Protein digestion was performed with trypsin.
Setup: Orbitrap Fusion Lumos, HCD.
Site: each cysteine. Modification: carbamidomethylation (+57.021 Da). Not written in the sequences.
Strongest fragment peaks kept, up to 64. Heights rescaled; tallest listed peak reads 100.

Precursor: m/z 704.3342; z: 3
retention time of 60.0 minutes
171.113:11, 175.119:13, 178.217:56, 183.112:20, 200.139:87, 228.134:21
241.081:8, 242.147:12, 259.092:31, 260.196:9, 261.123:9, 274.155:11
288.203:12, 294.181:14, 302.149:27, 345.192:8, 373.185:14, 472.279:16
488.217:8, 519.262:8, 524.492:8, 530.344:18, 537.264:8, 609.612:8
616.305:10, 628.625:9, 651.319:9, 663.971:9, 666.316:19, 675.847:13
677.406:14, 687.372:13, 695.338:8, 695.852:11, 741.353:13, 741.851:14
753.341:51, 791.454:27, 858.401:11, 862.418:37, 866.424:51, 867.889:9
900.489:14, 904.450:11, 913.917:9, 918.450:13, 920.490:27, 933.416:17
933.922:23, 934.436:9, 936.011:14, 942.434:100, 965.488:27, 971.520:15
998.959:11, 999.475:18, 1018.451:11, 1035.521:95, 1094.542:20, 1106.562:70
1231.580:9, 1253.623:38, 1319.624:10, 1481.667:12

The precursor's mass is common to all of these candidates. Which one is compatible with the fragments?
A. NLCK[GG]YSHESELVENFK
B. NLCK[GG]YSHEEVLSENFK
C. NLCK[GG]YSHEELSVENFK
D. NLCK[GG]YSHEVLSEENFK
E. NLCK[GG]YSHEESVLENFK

Answer: D
How many b and y ions does each candidate match? 12 for A, 12 for B, 12 for C, 15 for D and 12 for E.

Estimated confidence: 99%
Fragment assignments: 294.18 -> y2, 537.26 -> y4, 666.32 -> y5, 753.34 -> y6, 866.42 -> y7, 965.49 -> y8, 1094.54 -> y9, 1231.58 -> y10, 616.31 -> y10++, 1481.67 -> y12, 741.35 -> y12++, 862.42 -> y13++, 942.43 -> y14++, 628.63 -> y14+++, 998.96 -> y15++, 228.13 -> b2, 519.26 -> y4-H2O, 933.42 -> y14-H2O++, 933.92 -> y14-NH3++, 200.14 -> a2, 241.08 -> internal EE-H2O, 259.09 -> internal EE, 741.85 -> y12++ iso1